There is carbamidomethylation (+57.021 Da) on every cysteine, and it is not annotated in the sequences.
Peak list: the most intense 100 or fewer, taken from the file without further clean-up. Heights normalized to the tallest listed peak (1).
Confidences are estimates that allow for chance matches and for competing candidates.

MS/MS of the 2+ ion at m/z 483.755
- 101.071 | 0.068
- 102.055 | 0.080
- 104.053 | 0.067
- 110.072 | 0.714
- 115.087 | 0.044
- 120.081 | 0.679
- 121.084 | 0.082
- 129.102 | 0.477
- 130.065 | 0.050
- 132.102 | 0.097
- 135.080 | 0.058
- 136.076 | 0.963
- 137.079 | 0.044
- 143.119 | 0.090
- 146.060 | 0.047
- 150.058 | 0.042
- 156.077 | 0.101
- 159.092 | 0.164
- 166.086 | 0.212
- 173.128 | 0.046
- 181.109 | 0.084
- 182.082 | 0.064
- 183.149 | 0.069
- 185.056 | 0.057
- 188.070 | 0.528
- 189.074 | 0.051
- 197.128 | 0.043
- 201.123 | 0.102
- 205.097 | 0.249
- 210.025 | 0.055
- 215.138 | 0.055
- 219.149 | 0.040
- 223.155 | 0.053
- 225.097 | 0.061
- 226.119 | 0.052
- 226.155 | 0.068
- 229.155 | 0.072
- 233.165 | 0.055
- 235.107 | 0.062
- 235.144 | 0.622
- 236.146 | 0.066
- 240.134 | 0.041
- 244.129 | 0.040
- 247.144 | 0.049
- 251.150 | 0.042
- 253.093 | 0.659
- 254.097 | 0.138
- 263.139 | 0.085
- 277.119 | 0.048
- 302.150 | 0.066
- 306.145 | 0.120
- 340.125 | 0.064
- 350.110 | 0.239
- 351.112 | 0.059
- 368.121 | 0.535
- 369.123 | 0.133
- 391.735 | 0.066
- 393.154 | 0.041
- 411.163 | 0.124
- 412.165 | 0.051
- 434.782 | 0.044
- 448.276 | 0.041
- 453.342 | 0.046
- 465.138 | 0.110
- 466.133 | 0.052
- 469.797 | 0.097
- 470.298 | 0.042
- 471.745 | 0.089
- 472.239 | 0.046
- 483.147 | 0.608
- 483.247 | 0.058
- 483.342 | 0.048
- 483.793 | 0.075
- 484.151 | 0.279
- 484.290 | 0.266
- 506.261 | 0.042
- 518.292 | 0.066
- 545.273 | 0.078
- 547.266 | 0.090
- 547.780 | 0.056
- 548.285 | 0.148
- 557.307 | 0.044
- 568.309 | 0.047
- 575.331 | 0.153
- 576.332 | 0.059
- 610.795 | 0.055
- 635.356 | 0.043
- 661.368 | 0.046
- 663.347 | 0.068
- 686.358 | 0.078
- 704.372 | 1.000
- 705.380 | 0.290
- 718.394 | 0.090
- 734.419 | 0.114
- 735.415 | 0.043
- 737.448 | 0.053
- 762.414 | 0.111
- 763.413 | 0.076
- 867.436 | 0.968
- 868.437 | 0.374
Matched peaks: 205.097 is y1, 306.145 is y2, 575.331 is y4, 704.372 is y5, 867.436 is y6, 263.139 is b2, 548.285 is b4, 661.368 is b5, 762.414 is b6, 686.358 is y5-18, 235.144 is a2, 734.419 is a6, 102.055 is immonium E, 136.076 is immonium Y, 159.092 is immonium W, 137.079 is immonium Y 13C, 236.146 is a2 13C, 576.332 is y4 13C, 705.380 is y5 13C, 763.413 is b6 13C, 868.437 is y6 13C
Best match: VYERLTW [high]
Modifications: none | Theoretical neutral mass: 965.4971 Da | Species: Homo sapiens | Measured neutral mass: 965.495 Da | Residues whose order the peaks leave open: none

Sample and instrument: Sampled organism(s): Homo sapiens. Sample conditions: material: prefrontal cortex, sarkosyl-insoluble filament extract; clinical group: FTLD-TDP type C; extract: sarkosyl-insoluble, chymotrypsin digest; fraction: 3. Cleaved with chymotrypsin. Data were collected with HCD fragmentation on Q Exactive Plus.